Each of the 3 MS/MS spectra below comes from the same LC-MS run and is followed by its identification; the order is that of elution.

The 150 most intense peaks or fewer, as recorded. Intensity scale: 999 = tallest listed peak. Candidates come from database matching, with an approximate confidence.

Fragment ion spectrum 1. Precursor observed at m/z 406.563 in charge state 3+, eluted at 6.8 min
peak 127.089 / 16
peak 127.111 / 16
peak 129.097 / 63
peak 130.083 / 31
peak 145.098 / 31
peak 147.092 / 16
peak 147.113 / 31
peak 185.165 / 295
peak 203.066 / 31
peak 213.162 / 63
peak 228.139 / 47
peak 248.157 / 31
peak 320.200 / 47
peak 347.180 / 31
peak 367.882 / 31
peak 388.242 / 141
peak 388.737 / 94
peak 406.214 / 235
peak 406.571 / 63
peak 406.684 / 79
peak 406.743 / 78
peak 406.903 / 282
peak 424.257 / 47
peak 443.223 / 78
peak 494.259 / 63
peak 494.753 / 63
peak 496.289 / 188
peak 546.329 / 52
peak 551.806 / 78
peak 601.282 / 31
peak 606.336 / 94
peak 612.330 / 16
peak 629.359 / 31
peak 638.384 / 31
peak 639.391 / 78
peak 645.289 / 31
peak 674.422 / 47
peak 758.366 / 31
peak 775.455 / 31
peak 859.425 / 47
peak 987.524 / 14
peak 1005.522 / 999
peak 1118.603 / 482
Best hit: VIDDTKANLTK [high]
Marked peaks:
m/z 147.11: y1
m/z 248.16: y2
m/z 546.33: y5
m/z 674.42: y6
m/z 775.46: y7
m/z 388.24: y7²⁺
m/z 1005.52: y9
m/z 1118.60: y10
m/z 213.16: b2
m/z 987.52: y9-H2O
m/z 494.26: y9-H2O²⁺
m/z 494.75: y9-NH3²⁺
m/z 185.17: a2

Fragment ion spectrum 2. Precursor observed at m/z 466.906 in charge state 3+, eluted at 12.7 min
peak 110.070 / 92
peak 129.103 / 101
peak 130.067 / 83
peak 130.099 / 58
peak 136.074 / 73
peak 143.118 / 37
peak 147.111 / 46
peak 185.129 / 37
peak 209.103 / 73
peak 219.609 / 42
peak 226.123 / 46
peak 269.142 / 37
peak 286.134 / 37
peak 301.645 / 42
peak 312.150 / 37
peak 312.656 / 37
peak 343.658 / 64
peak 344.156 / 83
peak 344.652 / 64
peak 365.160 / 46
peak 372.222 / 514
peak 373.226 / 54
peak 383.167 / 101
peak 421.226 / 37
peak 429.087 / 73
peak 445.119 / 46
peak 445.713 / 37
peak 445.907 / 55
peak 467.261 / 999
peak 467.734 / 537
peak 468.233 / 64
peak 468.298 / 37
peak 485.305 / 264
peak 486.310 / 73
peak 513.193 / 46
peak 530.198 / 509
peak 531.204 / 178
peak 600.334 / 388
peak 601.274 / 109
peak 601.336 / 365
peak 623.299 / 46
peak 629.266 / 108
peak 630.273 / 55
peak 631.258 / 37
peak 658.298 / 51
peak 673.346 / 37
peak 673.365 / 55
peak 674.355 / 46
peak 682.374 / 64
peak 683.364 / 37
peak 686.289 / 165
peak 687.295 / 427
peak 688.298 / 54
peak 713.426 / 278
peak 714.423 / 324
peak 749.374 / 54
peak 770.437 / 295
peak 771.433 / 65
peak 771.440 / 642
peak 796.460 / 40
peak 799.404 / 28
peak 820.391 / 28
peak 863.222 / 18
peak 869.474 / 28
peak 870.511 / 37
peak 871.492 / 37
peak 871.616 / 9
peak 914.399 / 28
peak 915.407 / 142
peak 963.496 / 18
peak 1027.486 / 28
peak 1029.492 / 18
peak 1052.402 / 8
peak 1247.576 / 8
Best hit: AHSSM(+15.99)VGLDLPQK [high]
Marked peaks:
m/z 147.11: y1
m/z 372.22: y3
m/z 485.31: y4
m/z 600.33: y5
m/z 713.43: y6
m/z 770.44: y7
m/z 209.10: b2
m/z 383.17: b4
m/z 530.20: b5
m/z 629.27: b6
m/z 686.29: b7
m/z 914.40: b9
m/z 1027.49: b10
m/z 129.10: y1-H2O
m/z 365.16: b4-H2O
m/z 601.27: a6
m/z 658.30: a7
m/z 110.07: imm(H)
m/z 373.23: y3 iso1
m/z 486.31: y4 iso1
m/z 531.20: b5 iso1
m/z 630.27: b6 iso1

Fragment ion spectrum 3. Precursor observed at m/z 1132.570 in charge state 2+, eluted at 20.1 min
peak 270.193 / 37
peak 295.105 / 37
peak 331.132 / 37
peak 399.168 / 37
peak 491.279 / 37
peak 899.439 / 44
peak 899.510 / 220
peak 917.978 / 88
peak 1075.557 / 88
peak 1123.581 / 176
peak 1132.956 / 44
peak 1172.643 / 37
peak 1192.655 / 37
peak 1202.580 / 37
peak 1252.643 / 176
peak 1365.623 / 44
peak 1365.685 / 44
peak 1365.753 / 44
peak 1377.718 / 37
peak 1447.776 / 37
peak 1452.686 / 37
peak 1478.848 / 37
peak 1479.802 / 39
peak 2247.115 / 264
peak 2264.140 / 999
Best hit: DSQVNQNLLESHSFINYKK [fairly high]
Marked peaks:
m/z 899.51: y7
m/z 1123.58: y9
m/z 1252.64: y10
m/z 1365.75: y11
m/z 917.98: y15²⁺
m/z 331.13: b3
m/z 899.44: b8
m/z 1365.62: b12
m/z 1452.69: b13
m/z 2264.14: p

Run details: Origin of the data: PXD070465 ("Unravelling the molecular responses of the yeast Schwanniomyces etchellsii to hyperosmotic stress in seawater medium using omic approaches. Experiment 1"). Experimental condition: organism: Schwanniomyces etchellsii; strain: CECT 11406; material: yeast cells. Peptides were produced with trypsin as the protease. Measurements were performed with TripleTOF 6600+ as the instrument.